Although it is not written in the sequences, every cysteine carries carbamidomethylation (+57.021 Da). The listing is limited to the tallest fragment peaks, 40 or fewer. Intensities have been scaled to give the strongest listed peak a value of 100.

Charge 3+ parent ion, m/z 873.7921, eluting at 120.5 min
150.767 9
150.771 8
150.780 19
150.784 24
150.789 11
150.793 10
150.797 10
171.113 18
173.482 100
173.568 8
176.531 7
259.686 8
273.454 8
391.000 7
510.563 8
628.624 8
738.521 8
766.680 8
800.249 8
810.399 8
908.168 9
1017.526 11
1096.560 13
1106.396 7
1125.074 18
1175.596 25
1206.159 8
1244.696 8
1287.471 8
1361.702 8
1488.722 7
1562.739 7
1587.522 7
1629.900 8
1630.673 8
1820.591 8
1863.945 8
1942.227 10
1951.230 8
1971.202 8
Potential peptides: {"VAVTGASGNIANHLLFMLASGEVYGK": 0.60}
Measured neutral mass: 2618.354 Da
Peak assignments:
171.113: b2
810.399: y8
1017.526: y19 2+
1096.560: y21 2+
1125.074: y22 2+
1175.596: y23 2+

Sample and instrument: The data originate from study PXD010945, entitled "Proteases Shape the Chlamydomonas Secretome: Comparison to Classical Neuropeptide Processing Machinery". Species: Chlamydomonas reinhardtii. Recorded for this sample: material: soluble secretome of mating gametes; extract: SDS-PAGE gel slice, tryptic digest. The enzyme used for digestion was trypsin. MS/MS on Orbitrap Fusion, fragmentation by HCD.